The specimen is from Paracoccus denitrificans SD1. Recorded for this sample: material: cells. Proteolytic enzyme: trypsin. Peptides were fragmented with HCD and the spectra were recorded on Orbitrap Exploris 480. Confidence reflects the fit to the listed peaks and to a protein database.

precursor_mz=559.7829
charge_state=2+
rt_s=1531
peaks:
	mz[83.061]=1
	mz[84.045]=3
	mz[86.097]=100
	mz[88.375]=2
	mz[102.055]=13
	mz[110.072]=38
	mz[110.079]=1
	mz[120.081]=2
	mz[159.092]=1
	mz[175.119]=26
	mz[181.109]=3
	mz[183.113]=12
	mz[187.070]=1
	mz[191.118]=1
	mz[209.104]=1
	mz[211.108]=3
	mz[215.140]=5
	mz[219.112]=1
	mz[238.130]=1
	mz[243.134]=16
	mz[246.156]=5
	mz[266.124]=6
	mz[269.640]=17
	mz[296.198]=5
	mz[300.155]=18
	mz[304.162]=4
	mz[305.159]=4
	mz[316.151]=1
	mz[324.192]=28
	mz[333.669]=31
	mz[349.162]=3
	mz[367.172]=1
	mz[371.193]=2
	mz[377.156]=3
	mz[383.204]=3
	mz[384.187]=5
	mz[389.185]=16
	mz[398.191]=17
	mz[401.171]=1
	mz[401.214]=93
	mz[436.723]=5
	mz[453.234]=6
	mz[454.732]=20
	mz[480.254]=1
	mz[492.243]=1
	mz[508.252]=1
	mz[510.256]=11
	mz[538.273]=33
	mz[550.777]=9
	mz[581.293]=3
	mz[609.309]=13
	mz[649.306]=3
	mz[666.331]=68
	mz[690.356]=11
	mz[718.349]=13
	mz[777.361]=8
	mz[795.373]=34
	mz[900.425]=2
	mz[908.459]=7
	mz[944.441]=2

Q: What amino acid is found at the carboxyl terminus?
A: R, arginine.

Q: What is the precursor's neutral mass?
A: It is 1117.551 Da, since (m/z − 1.00728) × 2 gives that value.

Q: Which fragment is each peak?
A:
175.119	y1
304.162	y2
401.214	y3
538.273	y4
609.309	y5
305.159	y5^2+
666.331	y6
333.669	y6^2+
795.373	y7
398.191	y7^2+
908.459	y8
454.732	y8^2+
211.108	b2
324.192	b3
453.234	b4
510.256	b5
581.293	b6
718.349	b7
944.441	b9
383.204	y3-H2O
384.187	y3-NH3
649.306	y6-NH3
777.361	y7-H2O
389.185	y7-H2O^2+
492.243	b5-H2O
84.045	a1
183.113	a2
296.198	a3
690.356	a7
550.777	precursor-H2O^2+
181.109	int. AH-CO
187.070	int. EG
209.104	int. AH
215.140	int. LE-CO
243.134	int. LE
266.124	int. GAH
300.155	int. LEG
371.193	int. LEGA
86.097	imm L/I
102.055	imm E
110.072	imm H

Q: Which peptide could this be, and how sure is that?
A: (pyro)-QVLEGAHPER
Probability correct: 99%